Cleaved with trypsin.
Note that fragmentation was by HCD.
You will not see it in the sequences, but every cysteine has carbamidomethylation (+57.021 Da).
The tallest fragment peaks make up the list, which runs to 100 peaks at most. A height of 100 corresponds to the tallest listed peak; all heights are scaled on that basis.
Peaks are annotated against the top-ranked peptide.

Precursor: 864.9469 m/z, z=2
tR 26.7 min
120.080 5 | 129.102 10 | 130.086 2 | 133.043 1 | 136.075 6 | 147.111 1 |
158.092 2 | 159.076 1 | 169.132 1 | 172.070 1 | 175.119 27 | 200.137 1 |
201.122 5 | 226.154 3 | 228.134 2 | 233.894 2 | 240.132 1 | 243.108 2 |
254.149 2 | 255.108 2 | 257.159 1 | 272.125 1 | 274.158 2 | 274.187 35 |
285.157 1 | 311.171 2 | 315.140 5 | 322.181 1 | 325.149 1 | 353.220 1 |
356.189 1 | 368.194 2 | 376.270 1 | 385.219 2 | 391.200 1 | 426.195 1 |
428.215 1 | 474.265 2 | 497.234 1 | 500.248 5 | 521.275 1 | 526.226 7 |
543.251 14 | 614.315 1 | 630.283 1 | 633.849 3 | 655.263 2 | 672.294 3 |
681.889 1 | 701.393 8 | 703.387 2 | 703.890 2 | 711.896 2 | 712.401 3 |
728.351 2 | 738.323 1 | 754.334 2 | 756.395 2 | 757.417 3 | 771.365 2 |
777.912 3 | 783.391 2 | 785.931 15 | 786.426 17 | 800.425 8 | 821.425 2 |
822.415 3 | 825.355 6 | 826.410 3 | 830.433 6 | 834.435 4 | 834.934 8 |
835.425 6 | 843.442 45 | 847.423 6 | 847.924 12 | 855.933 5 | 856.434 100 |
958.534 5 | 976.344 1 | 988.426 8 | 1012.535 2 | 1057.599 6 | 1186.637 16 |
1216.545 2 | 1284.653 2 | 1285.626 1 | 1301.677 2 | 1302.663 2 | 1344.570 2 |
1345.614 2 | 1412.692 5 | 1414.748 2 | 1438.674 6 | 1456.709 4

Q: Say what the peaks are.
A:
- 158.092: y1-NH3
- 175.119: y1
- 200.137: int QV-CO
- 228.134: int QV
- 257.159: y2-NH3
- 274.187: y2
- 315.140: b2
- 385.219: y3-H2O
- 428.215: int EQVA
- 474.265: y4
- 526.226: b4-NH3
- 543.251: b4
- 655.263: b5-NH3
- 672.294: b5
- 701.393: y6
- 728.351: b12^2
- 754.334: b6-NH3
- 771.365: b6
- 785.931: y13^2
- 786.426: y13^2 iso1
- 830.433: y7
- 855.933: parent-H2O^2
- 856.434: parent-NH3^2
- 958.534: y8
- 1057.599: y9
- 1186.637: y10
- 1284.653: y11-NH3
- 1301.677: y11
- 1414.748: y12
- 1438.674: b12-NH3

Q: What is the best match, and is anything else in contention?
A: [Carbamyl]-DRLDEVKEQVAEVR (99%)

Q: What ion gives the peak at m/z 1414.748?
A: You are looking at y12 at m/z 1414.748, which corresponds to the last 12 residues (LDEVKEQVAEVR), charge 1+.

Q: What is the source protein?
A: Apolipoprotein E (APOE, P02649), residues 245 to 258.